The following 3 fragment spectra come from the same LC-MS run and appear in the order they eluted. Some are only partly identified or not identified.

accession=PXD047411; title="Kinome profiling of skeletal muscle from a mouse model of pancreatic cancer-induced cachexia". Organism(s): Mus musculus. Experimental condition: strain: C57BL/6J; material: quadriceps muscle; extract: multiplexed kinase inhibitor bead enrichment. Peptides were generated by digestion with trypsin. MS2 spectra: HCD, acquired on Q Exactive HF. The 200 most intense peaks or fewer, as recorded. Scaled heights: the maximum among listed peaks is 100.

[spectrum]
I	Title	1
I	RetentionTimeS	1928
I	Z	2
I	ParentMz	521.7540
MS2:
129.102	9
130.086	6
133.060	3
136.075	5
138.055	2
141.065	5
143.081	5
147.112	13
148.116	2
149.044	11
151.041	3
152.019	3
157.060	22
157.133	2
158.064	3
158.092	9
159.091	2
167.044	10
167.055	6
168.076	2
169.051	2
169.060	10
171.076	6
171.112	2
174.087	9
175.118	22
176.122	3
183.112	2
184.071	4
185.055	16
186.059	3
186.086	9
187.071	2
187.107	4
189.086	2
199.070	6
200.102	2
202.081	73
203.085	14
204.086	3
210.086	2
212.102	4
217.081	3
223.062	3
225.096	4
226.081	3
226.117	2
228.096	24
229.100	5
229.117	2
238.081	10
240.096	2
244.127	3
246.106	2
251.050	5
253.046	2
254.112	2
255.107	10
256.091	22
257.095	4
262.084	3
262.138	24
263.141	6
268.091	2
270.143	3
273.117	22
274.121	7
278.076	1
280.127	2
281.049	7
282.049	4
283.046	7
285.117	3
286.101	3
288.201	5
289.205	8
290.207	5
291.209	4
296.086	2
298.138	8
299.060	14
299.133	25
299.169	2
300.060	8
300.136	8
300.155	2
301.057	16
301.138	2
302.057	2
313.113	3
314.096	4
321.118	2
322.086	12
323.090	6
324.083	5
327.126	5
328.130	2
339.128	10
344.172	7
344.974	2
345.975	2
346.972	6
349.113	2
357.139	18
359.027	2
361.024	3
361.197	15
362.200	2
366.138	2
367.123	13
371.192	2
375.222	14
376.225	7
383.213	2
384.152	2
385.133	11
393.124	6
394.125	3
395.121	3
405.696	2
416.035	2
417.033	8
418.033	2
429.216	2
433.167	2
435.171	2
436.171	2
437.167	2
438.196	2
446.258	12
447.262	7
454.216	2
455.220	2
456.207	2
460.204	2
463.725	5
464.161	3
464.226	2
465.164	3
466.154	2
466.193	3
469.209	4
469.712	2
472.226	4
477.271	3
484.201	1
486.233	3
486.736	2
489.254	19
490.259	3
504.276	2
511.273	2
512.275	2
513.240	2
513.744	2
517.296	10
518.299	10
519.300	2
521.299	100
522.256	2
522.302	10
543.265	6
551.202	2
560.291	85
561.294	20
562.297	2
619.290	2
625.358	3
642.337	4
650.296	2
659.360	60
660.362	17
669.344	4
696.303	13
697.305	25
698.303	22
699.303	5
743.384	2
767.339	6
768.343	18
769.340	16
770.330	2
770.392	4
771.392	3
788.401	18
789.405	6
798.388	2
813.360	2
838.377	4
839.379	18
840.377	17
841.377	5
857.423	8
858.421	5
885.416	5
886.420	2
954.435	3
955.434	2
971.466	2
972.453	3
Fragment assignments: {"175.118": "y1 +R", "361.197": "y2 +W", "489.254": "y3 +Q", "560.291": "y4 +A", "659.360": "y5 +V", "788.401": "y6 +E", "857.423": "y7 +S(-18.01)", "429.216": "y7^2", "971.466": "y8 +N", "486.233": "y8^2", "186.086": "b2 +AN", "255.107": "b3 +S(-18.01)", "384.152": "b4 +E", "344.172": "y2-NH3", "472.226": "y3-NH3", "543.265": "y4-NH3", "642.337": "y5-NH3", "770.392": "y6-H2O", "954.435": "y8-NH3", "168.076": "b2-H2O", "169.060": "b2-NH3", "238.081": "b3-NH3", "366.138": "b4-H2O", "367.123": "b4-NH3", "466.193": "b5-NH3", "158.092": "a2", "513.240": "precursor-NH3^2", "280.127": "S(-18.01)EV-H2O internal", "298.138": "S(-18.01)EV internal", "299.169": "VAQ internal", "300.155": "EVA internal", "313.113": "NS(-18.01)E internal", "159.091": "immonium W", "176.122": "y1 iso1", "362.200": "y2 iso1", "486.736": "y8^2 iso1", "490.259": "y3 iso1", "513.744": "precursor-NH3^2 iso1", "561.294": "y4 iso1", "562.297": "y4 iso2", "660.362": "y5 iso1", "771.392": "y6-H2O iso1", "789.405": "y6 iso1", "858.421": "y7 iso1", "955.434": "y8-NH3 iso1"}
Top candidate: ANS(-18.01)EVAQWR
Posterior probability: 45%
Other possibilities: ANSE(-18.01)VAQWR (45%)

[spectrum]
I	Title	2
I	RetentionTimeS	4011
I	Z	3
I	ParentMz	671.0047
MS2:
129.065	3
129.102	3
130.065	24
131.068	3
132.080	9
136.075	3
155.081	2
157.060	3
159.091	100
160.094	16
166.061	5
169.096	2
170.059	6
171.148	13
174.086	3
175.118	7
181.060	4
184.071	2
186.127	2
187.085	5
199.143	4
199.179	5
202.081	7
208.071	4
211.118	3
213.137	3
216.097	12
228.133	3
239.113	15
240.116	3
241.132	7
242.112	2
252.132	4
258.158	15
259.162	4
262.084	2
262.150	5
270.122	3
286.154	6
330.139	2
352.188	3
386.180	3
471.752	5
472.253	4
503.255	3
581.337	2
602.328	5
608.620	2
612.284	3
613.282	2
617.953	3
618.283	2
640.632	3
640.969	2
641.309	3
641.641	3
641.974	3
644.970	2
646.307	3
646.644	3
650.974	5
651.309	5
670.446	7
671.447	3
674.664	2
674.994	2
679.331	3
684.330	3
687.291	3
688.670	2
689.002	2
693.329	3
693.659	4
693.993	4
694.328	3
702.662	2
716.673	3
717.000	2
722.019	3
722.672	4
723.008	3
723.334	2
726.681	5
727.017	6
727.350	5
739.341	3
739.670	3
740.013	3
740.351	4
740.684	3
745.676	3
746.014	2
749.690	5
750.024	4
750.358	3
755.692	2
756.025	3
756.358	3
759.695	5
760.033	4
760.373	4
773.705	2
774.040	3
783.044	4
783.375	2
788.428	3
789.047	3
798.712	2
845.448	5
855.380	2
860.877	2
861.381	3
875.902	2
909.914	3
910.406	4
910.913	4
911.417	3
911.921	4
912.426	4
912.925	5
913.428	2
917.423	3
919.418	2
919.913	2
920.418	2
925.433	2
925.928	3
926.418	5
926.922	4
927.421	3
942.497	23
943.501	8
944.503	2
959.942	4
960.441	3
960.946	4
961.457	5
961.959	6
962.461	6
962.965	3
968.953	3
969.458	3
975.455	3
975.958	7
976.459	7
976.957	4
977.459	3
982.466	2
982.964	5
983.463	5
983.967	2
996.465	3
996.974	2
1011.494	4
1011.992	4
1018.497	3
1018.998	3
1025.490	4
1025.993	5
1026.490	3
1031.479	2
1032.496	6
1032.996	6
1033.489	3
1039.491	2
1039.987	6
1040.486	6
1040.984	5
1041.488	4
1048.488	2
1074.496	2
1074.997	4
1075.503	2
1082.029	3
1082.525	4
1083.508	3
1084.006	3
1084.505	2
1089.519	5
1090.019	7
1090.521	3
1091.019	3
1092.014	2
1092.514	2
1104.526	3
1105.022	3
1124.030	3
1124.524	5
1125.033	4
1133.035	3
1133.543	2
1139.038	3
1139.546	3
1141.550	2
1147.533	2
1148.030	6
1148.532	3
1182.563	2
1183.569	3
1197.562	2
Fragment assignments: {"175.118": "y1 +R", "503.255": "y4 +AQE", "252.132": "y4^2", "602.328": "y5 +V", "788.428": "y7 +SV", "845.448": "y8 +G", "942.497": "y9 +P", "471.752": "y9^2", "216.097": "b2 +NT", "687.291": "b7", "855.380": "b9 +PA", "286.154": "y2-H2O", "472.253": "y9^2 iso1", "943.501": "y9 iso1", "944.503": "y9 iso2"}
Top candidate: NTEGVGEPATIPGSVVAQER
Posterior probability: 85%
Mods: none; Calculated mass: 2010.0018 Da; Mass error: -4.7 ppm; Explained intensity: 10%; Species: Mus musculus

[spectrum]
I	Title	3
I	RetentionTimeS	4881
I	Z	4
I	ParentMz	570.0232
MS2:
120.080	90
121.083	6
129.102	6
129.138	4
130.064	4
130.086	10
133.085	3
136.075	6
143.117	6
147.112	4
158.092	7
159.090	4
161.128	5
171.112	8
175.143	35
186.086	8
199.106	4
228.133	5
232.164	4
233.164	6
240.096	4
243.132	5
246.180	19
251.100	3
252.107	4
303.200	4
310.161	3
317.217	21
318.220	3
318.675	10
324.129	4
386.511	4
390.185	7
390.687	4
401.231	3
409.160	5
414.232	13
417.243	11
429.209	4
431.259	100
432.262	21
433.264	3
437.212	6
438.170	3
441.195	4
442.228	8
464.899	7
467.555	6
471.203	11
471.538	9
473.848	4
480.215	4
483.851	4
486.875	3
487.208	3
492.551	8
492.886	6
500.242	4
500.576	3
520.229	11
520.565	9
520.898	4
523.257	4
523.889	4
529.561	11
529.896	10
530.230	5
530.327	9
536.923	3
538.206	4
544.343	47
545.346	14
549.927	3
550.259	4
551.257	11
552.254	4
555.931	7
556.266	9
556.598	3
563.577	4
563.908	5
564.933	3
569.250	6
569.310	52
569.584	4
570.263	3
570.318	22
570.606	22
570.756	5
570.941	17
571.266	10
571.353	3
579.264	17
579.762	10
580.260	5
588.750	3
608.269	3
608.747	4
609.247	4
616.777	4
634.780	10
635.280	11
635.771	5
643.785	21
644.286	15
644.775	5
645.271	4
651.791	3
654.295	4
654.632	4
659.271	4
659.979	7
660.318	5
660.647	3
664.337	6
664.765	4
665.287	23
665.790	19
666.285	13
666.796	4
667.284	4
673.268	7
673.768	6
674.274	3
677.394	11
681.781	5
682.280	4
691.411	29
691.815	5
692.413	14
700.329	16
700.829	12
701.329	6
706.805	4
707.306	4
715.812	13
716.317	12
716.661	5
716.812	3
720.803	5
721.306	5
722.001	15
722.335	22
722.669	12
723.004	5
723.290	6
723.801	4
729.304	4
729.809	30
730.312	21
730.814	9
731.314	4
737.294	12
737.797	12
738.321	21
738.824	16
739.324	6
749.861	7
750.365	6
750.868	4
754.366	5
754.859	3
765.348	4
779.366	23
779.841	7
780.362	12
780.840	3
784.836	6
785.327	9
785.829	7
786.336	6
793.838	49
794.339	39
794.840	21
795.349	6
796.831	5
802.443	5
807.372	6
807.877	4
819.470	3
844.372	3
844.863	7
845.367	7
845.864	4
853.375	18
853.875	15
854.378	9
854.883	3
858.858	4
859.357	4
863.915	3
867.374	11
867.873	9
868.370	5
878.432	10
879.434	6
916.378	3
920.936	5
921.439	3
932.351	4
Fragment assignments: no assignments
Top candidate: not identified